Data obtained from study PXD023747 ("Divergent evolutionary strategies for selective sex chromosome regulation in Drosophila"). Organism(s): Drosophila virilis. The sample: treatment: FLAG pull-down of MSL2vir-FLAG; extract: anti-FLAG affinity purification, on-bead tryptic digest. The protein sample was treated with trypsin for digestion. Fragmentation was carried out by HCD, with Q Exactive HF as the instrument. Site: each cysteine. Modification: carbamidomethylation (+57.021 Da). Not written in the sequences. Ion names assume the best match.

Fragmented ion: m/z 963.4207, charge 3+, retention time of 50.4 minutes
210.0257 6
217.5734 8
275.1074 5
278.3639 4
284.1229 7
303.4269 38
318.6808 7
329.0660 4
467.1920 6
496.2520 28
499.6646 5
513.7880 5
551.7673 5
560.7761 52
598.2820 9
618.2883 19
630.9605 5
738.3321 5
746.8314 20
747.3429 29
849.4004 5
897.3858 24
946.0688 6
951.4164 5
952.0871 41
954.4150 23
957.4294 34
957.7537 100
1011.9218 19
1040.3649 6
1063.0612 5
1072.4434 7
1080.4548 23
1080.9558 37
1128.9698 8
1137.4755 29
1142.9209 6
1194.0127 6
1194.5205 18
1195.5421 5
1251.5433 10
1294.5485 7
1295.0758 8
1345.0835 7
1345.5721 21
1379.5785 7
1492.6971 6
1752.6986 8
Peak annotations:
y5++ 318.6808
y8++ 496.2520
y9++ 560.7761
y10++ 618.2883
y12++ 746.8314
y14++ 897.3858
y15++ 954.4150
y16++ 1011.9218
y17++ 1080.4548
y18++ 1137.4755
y19++ 1194.0127
y21++ 1294.5485
y22++ 1345.0835
y9-H2O++ 551.7673
y12-NH3++ 738.3321
y18-NH3++ 1128.9698
b3-NH3+ 284.1229
b6-NH3+ 598.2820
b8-NH3+ 849.4004
b12-NH3+ 1379.5785
p-H2O+++ 957.4294
p-NH3+++ 957.7537
y17++ isotope 1080.9558
Leading candidate: QATSNLNHDNWDQEDEPEERGTFR - 99%
Formula: C119H174N38O47 | Calculated monoisotopic mass: 2887.2394 Da | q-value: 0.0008 | Protein: RanBD1 domain-containing protein (Dvir\GJ22132, B4LJM3) | Location: 6-29 | Organism: Drosophila virilis | Measured neutral mass: 2887.240 Da | Residues the ladder does not order: Q1-A2, S4-N5, W11-D12, Q13-E14, P17-E19, R20-R24